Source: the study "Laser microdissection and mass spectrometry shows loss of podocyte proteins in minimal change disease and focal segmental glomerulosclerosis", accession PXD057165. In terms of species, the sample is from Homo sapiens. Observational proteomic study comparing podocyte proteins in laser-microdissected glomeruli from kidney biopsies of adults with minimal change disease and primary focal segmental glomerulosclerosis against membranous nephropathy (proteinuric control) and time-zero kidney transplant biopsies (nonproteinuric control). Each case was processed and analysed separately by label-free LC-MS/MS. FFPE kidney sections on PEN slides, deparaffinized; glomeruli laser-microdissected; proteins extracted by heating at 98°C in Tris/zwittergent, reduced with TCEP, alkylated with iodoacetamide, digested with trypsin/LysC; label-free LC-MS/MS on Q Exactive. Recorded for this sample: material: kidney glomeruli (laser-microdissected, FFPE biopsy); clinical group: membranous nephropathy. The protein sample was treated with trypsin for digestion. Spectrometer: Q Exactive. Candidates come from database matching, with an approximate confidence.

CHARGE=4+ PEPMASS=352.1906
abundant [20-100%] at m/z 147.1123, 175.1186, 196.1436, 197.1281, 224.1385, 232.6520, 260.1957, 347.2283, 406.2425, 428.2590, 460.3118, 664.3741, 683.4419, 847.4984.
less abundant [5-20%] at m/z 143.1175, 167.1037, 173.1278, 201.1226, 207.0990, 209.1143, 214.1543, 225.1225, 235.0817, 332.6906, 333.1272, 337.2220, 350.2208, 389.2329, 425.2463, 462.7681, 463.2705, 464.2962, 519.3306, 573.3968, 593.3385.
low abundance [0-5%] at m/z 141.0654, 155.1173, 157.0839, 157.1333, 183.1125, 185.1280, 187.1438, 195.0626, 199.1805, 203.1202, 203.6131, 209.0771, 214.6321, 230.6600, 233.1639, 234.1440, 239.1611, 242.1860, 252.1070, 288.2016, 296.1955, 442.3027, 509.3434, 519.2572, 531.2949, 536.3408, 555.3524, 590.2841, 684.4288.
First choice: MVNHFIAEFK(+14.02)R, probable
Modifications: methylation on K10
Calculated monoisotopic mass: 1404.7336 Da
Mass error: -0.2 ppm
Intensity explained: 18%
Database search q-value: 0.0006
Species: Homo sapiens
Order not fixed by the main ion series: M1-N3, F9-K10
Fragment assignments:
175.1186 → y1
203.1202 → a2
224.1385 → y3-NH3 2+
232.6520 → y3 2+
332.6906 → y5 2+
389.2329 → y6 2+
462.7681 → y7 2+
464.2962 → y3
531.2949 → y8 2+
593.3385 → y4
664.3741 → y5